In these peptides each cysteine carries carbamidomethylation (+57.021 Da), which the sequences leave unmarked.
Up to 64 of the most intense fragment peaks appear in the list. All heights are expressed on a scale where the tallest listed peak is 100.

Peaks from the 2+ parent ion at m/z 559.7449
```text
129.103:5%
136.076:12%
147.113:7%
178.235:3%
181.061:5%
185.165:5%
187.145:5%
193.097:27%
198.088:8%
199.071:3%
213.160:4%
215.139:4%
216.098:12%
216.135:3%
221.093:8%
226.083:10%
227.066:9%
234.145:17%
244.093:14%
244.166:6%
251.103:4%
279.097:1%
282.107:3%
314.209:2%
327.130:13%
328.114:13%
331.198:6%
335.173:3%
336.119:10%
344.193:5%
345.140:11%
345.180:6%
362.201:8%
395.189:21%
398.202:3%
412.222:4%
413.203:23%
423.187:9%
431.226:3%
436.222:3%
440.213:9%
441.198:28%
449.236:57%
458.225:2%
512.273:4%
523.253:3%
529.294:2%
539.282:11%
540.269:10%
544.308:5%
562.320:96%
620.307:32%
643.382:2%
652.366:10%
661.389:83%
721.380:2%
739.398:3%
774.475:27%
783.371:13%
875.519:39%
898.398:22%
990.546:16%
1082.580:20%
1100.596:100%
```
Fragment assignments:
147.113	y1 +K
335.173	y3 +GM
436.222	y4 +T
523.253	y5 +S
620.307	y6 +P
783.371	y7 +Y
898.398	y8 +D
221.093	b2 +GY
336.119	b3 +D
129.103	y1-H2O
193.097	a2
136.076	imm Y
Top hit: GYDYPSTGMK (98%)
Modified residues: none
Chemical formula: C49H71N11O17S
Theoretical neutral mass: 1117.4750 Da
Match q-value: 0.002
Cleavage: one end was not made by the enzyme
Order not shown by the fragments: G1-Y2, G8-M9

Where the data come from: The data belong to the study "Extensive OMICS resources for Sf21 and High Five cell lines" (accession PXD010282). The study's record names Spodoptera frugiperda and Trichoplusia ni. Sample conditions: strain: High Five; material: cells; extract: tryptic peptides, high pH reversed-phase prefractionated; method: MaxQuant Andromeda peak list, HCD FTMS. Proteins were subjected to digestion with trypsin. Multiply charged fragments may be listed at their singly charged m/z, since the data were charge-deconvoluted.